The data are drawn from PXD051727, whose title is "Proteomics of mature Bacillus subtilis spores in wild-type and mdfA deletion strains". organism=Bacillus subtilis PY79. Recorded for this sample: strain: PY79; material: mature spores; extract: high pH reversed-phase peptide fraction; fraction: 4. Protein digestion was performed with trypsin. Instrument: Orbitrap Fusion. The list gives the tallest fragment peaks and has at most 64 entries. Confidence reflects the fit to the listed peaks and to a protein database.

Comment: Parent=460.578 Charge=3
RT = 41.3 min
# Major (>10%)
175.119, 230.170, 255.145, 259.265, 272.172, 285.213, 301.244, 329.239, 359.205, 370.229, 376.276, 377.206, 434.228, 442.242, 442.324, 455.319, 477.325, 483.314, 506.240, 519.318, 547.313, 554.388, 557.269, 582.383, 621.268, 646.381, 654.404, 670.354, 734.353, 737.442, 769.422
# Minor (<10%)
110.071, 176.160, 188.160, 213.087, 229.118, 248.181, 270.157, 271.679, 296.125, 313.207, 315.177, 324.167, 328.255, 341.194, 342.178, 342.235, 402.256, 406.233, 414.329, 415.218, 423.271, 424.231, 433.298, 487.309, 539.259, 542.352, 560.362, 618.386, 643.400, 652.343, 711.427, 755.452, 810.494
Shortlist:
1. (tmt)-M(ox)GLVLDM(ox)SPR | 0.99
Chemical formula: C55[13C]4H103N14[15N]O18S2
Intensity explained: 57%
Cleavages seen: 9 of 9
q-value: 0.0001
Protein: DNA-directed RNA polymerase subunit beta' (rpoC, P37871)
Organism: Bacillus subtilis
Observed mass: 1378.712 Da
Order not shown by the fragments: none
Fragment matches:
- 434.23: b2
- 547.31: b3
- 557.27: y5-CH4SO
- 442.24: y4-CH4SO
- 483.31: b3-CH4SO
- 670.35: y6-CH4SO
- 230.17: whole tag
- 519.32: a3
- 370.23: b2-CH4SO
- 377.21: b1
- 646.38: b4
- 621.27: y5
- 255.15: y2-NH3
- 582.38: b4-CH4SO
- 506.24: y4
- 272.17: y2
- 359.21: y3
- 734.35: y6
- 769.42: y7-CH4SO
- 175.12: y1
- 618.39: a4
- 342.18: y3-NH3
- 406.23: a2
- 810.49: b6-CH4SO
- 341.19: y3-H2O